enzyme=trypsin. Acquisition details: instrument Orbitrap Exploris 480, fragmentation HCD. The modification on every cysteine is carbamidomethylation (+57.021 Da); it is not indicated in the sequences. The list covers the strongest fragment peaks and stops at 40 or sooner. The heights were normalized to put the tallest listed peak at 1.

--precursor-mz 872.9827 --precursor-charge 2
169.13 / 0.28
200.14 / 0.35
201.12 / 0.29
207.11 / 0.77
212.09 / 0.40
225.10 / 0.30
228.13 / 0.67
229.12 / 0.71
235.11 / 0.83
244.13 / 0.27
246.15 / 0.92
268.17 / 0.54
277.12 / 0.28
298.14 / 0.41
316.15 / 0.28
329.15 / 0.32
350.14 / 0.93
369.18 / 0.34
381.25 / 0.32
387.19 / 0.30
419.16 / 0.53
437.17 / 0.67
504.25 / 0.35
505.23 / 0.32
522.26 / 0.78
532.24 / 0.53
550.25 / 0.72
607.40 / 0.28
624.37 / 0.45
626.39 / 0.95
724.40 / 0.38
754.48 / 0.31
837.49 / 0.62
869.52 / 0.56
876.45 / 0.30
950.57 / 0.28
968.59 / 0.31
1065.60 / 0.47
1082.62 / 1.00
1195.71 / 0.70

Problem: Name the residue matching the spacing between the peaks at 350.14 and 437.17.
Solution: The peaks are 87.03 apart, matching serine (S) with residue mass 87.03.

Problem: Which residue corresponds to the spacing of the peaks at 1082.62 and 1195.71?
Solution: Difference 113.09, in line with leucine or isoleucine (L/I) (residue mass 113.08).

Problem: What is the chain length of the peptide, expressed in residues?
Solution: Residues: 16.

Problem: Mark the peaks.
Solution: 201.12 = int. SL, 207.11 = a2, 228.13 = y2-H2O, 229.12 = y2-NH3, 235.11 = b2, 244.13 = int. DK, 246.15 = y2, 268.17 = int. PVA, 298.14 = int. DSL-H2O, 316.15 = int. DSL, 329.15 = int. NVD, 350.14 = b3, 381.25 = int. PVAL, 387.19 = int. ADSL, 419.16 = b4-H2O, 437.17 = b4, 522.26 = a5, 532.24 = b5-H2O, 550.25 = b5, 626.39 = y6, 754.48 = y7, 869.52 = y8, 876.45 = b8, 950.57 = y9-H2O, 968.59 = y9, 1065.60 = y10-NH3, 1082.62 = y10, 1195.71 = y11

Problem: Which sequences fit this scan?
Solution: YADSLINVDKPVALNI (99%)